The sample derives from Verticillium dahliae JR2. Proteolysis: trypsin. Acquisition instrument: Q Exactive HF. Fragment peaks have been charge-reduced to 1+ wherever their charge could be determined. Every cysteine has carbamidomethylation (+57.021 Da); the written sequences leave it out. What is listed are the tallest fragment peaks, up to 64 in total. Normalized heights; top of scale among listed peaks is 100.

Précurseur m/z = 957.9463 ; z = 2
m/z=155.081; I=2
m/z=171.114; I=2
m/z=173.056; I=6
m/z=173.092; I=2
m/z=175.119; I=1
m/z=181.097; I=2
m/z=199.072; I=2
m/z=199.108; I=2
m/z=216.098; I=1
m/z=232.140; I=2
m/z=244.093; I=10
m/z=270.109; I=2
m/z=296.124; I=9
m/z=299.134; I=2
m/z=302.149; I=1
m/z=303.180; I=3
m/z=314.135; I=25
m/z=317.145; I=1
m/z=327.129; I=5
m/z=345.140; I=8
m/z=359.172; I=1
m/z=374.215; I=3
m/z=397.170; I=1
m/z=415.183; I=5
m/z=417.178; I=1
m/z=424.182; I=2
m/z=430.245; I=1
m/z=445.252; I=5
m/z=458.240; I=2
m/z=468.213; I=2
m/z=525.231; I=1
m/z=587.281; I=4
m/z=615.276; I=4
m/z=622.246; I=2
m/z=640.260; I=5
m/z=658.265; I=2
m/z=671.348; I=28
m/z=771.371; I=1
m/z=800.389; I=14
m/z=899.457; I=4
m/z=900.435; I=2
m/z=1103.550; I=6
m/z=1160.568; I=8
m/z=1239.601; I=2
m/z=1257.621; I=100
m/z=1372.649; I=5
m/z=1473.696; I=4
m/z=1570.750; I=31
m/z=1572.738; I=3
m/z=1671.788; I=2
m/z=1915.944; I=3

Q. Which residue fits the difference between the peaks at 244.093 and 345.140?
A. The residue matching the gap of 101.047 is threonine (T), residue mass 101.048.

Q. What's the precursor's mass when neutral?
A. Result 1913.878 Da; calc: (m/z − 1.00728) × 2.

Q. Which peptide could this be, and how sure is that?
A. {"DGATPTDPGFGVEPEAAAGR": "99%"}

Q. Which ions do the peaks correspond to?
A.
175.119  y1
232.140  y2
303.180  y3
374.215  y4
445.252  y5
671.348  y7
800.389  y8
899.457  y9
1103.550  y11
1160.568  y12
1257.621  y13
1372.649  y14
1473.696  y15
1570.750  y16
1671.788  y17
900.435  y19++
173.056  b2
244.093  b3
345.140  b4
658.265  b7
1239.601  y13-H2O
327.129  b4-H2O
424.182  b5-H2O
525.231  b6-H2O
640.260  b7-H2O
216.098  a3
317.145  a4
155.081  internal-PG
171.114  internal-TP-CO
173.092  internal-AT
181.097  internal-TP-H2O
199.108  internal-TP
270.109  internal-DPG
296.124  internal-PTD-H2O
302.149  internal-PGF
314.135  internal-PTD
359.172  internal-PGFG
415.183  internal-TPTD
417.178  internal-DPGF
458.240  internal-PGFGV
587.281  internal-PGFGVE
615.276  internal-PTDPGF

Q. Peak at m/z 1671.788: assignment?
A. Assignment for m/z 1671.788: y17, i.e. the last 17 residues (TPTDPGFGVEPEAAAGR), charge 1+.